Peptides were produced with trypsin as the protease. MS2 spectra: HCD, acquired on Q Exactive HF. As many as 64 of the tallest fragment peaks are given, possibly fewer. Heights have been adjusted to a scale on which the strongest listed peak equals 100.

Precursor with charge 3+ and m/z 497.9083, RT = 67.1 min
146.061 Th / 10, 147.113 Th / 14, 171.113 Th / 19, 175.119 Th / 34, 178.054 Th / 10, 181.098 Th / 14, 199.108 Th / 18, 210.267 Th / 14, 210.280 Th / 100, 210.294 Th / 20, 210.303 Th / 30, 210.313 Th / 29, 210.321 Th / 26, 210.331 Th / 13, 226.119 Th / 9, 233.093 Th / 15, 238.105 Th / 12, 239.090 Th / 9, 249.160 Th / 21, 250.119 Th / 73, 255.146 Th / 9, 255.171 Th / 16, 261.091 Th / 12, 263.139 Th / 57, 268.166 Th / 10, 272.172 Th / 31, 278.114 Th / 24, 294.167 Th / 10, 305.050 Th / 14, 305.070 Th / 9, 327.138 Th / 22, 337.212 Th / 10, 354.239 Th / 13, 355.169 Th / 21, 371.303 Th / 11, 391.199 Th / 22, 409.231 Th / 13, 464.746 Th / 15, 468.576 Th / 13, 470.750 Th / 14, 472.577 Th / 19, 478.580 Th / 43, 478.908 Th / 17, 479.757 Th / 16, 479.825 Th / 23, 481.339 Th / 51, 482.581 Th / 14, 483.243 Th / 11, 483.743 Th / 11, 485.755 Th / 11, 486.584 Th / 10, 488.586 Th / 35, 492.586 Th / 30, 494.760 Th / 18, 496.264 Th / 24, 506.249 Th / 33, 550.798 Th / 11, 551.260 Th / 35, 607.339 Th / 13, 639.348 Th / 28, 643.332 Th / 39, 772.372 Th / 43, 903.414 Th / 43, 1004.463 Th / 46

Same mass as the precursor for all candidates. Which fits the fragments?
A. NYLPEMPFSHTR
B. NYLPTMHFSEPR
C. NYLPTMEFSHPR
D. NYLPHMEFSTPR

Answer: C, NYLPTMEFSHPR.

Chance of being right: 0.99
Explained peaks: 175.119 y1, 250.119 a2, 255.146 y2-NH3, 261.091 b2-NH3, 272.172 y2, 278.114 b2, 391.199 b3, 409.231 y3, 496.264 y4, 551.260 y9^2+, 643.332 y5, 772.372 y6, 903.414 y7, 1004.463 y8